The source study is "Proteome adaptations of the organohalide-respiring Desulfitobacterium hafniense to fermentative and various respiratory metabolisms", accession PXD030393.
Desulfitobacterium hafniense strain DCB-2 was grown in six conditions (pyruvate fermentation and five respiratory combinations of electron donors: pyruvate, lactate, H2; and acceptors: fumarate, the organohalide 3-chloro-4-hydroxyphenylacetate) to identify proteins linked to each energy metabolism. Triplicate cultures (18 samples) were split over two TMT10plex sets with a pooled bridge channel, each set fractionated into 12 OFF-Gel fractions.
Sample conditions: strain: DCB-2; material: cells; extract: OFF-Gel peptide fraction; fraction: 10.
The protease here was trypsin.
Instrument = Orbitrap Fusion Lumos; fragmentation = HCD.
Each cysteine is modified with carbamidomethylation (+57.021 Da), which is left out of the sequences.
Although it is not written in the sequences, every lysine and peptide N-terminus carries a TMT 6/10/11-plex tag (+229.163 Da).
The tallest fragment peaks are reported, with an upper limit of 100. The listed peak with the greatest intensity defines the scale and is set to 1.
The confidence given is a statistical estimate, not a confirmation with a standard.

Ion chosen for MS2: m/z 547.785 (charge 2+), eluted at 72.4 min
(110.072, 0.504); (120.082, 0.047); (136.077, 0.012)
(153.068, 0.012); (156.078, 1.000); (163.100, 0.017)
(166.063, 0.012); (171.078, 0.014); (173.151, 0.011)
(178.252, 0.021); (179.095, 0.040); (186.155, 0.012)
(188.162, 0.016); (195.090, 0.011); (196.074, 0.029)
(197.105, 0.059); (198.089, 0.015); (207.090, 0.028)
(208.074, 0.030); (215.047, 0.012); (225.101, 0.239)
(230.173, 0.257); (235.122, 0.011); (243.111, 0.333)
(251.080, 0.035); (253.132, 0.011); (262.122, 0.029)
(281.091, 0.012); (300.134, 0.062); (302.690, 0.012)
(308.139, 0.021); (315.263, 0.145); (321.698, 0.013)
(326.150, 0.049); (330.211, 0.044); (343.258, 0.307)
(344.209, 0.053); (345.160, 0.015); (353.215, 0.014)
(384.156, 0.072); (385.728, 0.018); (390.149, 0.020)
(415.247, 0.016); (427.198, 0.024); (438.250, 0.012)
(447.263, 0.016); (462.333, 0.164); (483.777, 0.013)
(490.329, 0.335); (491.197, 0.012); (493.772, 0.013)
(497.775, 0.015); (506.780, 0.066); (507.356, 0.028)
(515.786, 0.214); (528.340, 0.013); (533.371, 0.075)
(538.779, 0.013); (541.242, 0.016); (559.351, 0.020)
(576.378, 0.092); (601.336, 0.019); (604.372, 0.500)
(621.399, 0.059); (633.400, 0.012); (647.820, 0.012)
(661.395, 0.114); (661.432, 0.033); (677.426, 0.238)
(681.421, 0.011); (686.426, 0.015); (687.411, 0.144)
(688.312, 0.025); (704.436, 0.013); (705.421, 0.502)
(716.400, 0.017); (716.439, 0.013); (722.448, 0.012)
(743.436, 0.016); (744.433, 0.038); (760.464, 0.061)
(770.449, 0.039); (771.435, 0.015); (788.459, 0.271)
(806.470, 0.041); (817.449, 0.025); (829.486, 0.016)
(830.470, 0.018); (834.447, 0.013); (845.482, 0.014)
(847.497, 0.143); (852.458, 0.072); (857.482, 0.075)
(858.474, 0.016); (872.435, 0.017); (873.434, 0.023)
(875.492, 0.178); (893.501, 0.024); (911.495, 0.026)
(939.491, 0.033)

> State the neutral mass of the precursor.
Neutral mass: 1093.555 Da; formula: (m/z − 1.00728) × 2.

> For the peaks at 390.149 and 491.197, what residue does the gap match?
Here the gap is 101.048, a match for threonine (T) with its residue mass of 101.048.

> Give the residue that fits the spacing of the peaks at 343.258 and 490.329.
It works out to 147.071, which fits phenylalanine (F) (residue mass 147.068).

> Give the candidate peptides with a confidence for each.
* LFNTM[+15.9949]SH: confident

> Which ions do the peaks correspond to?
y1 = 156.078, H immonium = 110.072, b4 = 705.421, b3 = 604.372, b2 = 490.329, y2 = 243.111, b1 = 343.258, b5-CH4SO = 788.459, cleaved tag = 230.173, y2-H2O = 225.101, a4 = 677.426, parent-CH4SO++ = 515.786, b6-CH4SO = 875.492, a2 = 462.333, a1 = 315.263, b4-H2O = 687.411, a3 = 576.378, b5 = 852.458, y3-CH4SO = 326.150, F immonium = 120.082, b6 = 939.491, int(FN) = 262.122, a6 = 911.495, y6-CH4SO = 688.312, y4-CH4SO = 427.198, y3 = 390.149, y5-CH4SO = 541.242, b5-H2O = 834.447, parent-H2O++ = 538.779, y4 = 491.197